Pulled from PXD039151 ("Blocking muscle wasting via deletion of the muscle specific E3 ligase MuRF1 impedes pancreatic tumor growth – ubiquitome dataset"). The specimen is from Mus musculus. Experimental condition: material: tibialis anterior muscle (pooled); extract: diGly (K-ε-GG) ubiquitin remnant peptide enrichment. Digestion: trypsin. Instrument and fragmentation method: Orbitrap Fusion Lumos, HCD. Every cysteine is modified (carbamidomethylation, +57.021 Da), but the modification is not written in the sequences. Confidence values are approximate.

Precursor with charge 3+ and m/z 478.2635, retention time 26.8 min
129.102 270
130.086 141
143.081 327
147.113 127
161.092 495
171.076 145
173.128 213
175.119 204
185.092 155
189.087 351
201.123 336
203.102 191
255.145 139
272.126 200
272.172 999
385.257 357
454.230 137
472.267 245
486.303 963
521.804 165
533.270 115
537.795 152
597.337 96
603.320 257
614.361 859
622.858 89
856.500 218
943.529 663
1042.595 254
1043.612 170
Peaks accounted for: y1 (175.119), y2 (272.172), y3 (385.257), y4 (486.303), y5 (614.361), y6 (856.500), y7 (943.529), y7²⁺ (472.267), y8 (1042.595), y8²⁺ (521.804), y10²⁺ (622.858), b2 (189.087), y2-NH3 (255.145), y5-NH3 (597.337), b2-H2O (171.076), b3-H2O (272.126), a2 (161.092), internal-TV-CO (173.128), internal-TT-H2O (185.092), internal-TV (201.123), internal-TT (203.102)
Candidate: STTTVSK(gg)QTLPR, probability 99%
Modifications: a diglycine remnant of ubiquitin on K7; Elemental formula: C59H105N19O22; Mass error: +0.4 ppm; Share of listed intensity explained: 81%; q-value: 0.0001; Observed mass: 1431.769 Da; Order not shown by the fragments: S1-T2